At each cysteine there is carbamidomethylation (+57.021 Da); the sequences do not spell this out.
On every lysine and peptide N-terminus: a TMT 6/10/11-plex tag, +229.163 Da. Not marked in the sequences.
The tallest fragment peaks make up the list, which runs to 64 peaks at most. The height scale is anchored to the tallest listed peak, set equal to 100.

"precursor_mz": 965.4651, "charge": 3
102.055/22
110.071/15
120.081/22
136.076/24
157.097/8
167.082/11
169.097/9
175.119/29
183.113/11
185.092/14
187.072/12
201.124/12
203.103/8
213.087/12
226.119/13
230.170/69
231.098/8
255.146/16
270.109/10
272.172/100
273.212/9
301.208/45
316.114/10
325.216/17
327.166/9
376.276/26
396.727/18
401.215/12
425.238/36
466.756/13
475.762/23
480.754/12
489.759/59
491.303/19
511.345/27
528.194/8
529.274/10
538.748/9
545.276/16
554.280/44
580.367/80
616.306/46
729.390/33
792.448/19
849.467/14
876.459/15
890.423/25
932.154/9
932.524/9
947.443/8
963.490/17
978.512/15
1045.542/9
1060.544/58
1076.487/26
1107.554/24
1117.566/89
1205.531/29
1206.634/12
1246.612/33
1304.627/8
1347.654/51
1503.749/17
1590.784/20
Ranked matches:
1. APLS[+79.9663]PDGEEVSGVTEGPSFLSQEPR - secure
Modifications: phosphorylation on S4
Monoisotopic mass: 2893.3586 Da
Precursor error: +5.2 ppm
Matched intensity: 73%
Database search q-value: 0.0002
Species: Rattus norvegicus
Neutral mass: 2893.373 Da
Fragment assignments: y2 (272.172), y10 (1117.566), b4-H3PO4 (580.367), cleaved tag (230.170), y9 (1060.544), y12 (1347.654), y5 (616.306), b1 (301.208), y11 (1246.612), y6 (729.390), y1 (175.119), b9 (1205.531), b3 (511.345), b8 (1076.487), b6 (890.423), b9-H3PO4 (1107.554), immonium E (102.055), immonium F (120.081), y15 (1590.784), b6-H3PO4 (792.448), y8 (963.490), y14 (1503.749), y2-NH3 (255.146), b8-H3PO4 (978.512), y7 (876.459), internal PS (185.092), b7-H3PO4 (849.467), internal GE (187.072), internal VT (201.124), y3 (401.215), internal PD (213.087), internal PS-H2O (167.082), internal VT-H2O (183.113), y4 (529.274), internal GEE (316.114), internal PDG (270.109), a1 (273.212), internal PDGEE (528.194), internal GV (157.097), b7 (947.443), internal TE-CO (203.103), internal TE (231.098)

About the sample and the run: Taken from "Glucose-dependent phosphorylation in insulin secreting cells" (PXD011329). The sample under study is from Rattus norvegicus. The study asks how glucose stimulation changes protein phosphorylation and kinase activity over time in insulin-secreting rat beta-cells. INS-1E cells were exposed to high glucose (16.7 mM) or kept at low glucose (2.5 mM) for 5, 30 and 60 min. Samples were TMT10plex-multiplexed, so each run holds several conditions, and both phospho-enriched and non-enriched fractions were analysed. Experimental condition: strain: INS-1E; material: cell lysate; medium: Krebs-Ringer bicarbonate HEPES buffer; extract: TiO2 phosphopeptide-enriched; multiplexed conditions: high glucose 16.7 mM and low glucose 2.5 mM at 5, 30 and 60 min. Digested with trypsin. Note that the instrument was LTQ Orbitrap Elite.